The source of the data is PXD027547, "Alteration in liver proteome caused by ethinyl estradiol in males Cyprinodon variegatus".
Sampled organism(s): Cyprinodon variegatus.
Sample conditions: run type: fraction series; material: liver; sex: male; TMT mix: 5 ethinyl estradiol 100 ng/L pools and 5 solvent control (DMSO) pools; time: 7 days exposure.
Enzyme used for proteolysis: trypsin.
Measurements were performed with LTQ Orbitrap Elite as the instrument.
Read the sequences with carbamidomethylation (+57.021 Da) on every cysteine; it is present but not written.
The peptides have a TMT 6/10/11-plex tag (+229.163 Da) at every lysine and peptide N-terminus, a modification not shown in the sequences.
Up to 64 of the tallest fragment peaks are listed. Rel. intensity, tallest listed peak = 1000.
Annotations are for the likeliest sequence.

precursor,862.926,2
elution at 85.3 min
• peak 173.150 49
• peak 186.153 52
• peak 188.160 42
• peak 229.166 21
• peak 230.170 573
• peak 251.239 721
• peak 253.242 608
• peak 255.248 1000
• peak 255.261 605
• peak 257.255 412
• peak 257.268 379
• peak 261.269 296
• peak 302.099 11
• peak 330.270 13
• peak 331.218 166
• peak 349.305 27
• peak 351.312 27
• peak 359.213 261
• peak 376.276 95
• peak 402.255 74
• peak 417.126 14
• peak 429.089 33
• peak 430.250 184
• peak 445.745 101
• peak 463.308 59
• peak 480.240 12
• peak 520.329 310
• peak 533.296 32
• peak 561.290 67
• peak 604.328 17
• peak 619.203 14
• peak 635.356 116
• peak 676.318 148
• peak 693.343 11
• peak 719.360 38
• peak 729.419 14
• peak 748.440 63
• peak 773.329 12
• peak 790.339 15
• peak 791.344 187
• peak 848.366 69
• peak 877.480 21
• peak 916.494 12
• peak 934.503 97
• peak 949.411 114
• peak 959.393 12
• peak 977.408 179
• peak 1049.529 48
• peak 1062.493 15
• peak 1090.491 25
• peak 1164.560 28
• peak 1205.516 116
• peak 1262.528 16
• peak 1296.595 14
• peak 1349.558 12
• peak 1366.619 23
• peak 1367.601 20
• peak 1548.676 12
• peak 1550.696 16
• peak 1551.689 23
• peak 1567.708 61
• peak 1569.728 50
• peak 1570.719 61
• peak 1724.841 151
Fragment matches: y1+ at 376.276, y2+ at 463.308, y3+ at 520.329, y4+ at 635.356, y5+ at 748.440, y6+ at 877.480, y7+ at 934.503, y8+ at 1049.529, y9+ at 1164.560, b1+ at 359.213, b2+ at 430.250, b3+ at 561.290, b4+ at 676.318, b5+ at 791.344, b6+ at 848.366, b7+ at 977.408, b8+ at 1090.491, b9+ at 1205.516, y7-H2O+ at 916.494, b5-H2O+ at 773.329, b7-H2O+ at 959.393, a1+ at 331.218, a2+ at 402.255, a3+ at 533.296, a7+ at 949.411, a8+ at 1062.493, precursor+ at 1724.841, int DGE at 302.099, int DDGE at 417.126, tag ion at 230.170
Leading candidate: EAMDDGEIN[+0.9840]GSK (0.99)
PTMs: deamidation on N9 | Theoretical neutral mass: 1723.8340 Da | Share of listed intensity explained: 40% | Species: Cyprinodon variegatus | Measured neutral mass: 1723.837 Da | Order taken from the database: none